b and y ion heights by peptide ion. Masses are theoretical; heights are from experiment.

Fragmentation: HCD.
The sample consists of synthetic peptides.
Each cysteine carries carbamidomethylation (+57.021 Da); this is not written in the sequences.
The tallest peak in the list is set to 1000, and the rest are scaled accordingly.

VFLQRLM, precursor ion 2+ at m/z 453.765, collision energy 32
150.058 | 20 "y1",
247.144 | 160 "b2",
330.697 | 20 "y5^2",
419.243 | 70 "y3",
547.302 | 380 "y4",
644.388 | 20 "b5",
660.386 | 1000 "y5",
807.455 | 410 "y6"

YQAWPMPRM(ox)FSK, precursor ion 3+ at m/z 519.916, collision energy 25
147.113 | 30 "y1",
292.129 | 330 "b2",
363.166 | 80 "b3",
456.725 | 10 "y7^2",
505.252 | 640 "y8^2",
598.291 | 250 "y9^2",
633.810 | 1000 "y10^2",
646.298 | 20 "b5",
697.839 | 160 "y11^2",
781.403 | 50 "y6",
1009.496 | 120 "y8"

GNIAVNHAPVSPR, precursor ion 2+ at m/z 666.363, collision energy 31
172.072 | 340 "b2",
175.119 | 250 "y1",
272.172 | 230 "y2",
285.156 | 500 "b3",
356.193 | 660 "b4",
359.204 | 160 "y3",
382.214 | 140 "y7^2",
439.236 | 210 "y8^2",
455.261 | 160 "b5",
488.770 | 230 "y9^2",
524.288 | 420 "y10^2",
555.325 | 980 "y5",
580.830 | 180 "y11^2",
626.362 | 710 "y6",
706.363 | 270 "b7",
763.421 | 610 "y7",
777.400 | 430 "b8",
877.464 | 1000 "y8",
976.532 | 440 "y9",
1047.569 | 370 "y10"

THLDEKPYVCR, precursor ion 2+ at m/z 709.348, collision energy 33
175.119 | 90 "y1",
239.114 | 1000 "b2",
335.150 | 60 "y2",
352.198 | 350 "b3",
411.718 | 10 "y6^2",
434.218 | 30 "y3",
467.225 | 160 "b4",
590.295 | 120 "y9^2",
596.267 | 110 "b5",
597.281 | 60 "y4",
658.824 | 200 "y10^2",
694.334 | 650 "y5",
724.362 | 70 "b6",
822.429 | 210 "y6",
951.472 | 250 "y7",
1066.499 | 460 "y8",
1083.547 | 10 "b9",
1179.583 | 550 "y9"

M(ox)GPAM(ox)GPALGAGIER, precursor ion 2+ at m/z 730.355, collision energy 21
175.119 | 110 "y1",
205.064 | 60 "b2",
302.117 | 40 "b3",
304.162 | 100 "y2",
373.154 | 130 "b4",
417.246 | 30 "y3",
474.267 | 170 "y4",
520.189 | 440 "b5",
544.282 | 50 "y11^2",
545.304 | 70 "y5",
577.211 | 130 "b6",
579.800 | 20 "y12^2",
602.326 | 520 "y6",
628.327 | 1000 "y13^2",
656.838 | 90 "y14^2",
715.410 | 160 "y7",
745.301 | 100 "b8",
858.385 | 260 "b9",
883.500 | 310 "y9",
915.406 | 40 "b10",
940.521 | 830 "y10",
986.443 | 90 "b11",
1087.556 | 200 "y11",
1156.549 | 60 "b13",
1158.594 | 30 "y12",
1255.646 | 30 "y13",
1285.592 | 60 "b14"

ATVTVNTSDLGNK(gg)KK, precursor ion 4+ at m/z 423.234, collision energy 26
147.113 | 280 "y1",
173.092 | 380 "b2",
344.709 | 150 "y5^2",
373.208 | 310 "b4",
458.764 | 630 "y7^2",
472.277 | 120 "b5",
502.280 | 1000 "y8^2",
515.274 | 160 "b14^3",
552.804 | 850 "y9^2",
586.320 | 90 "b6",
609.826 | 490 "y10^2",
631.389 | 70 "y4",
659.360 | 190 "y11^2",
688.410 | 310 "y5",
709.884 | 230 "y12^2",
801.494 | 140 "y6",
1003.553 | 60 "y8"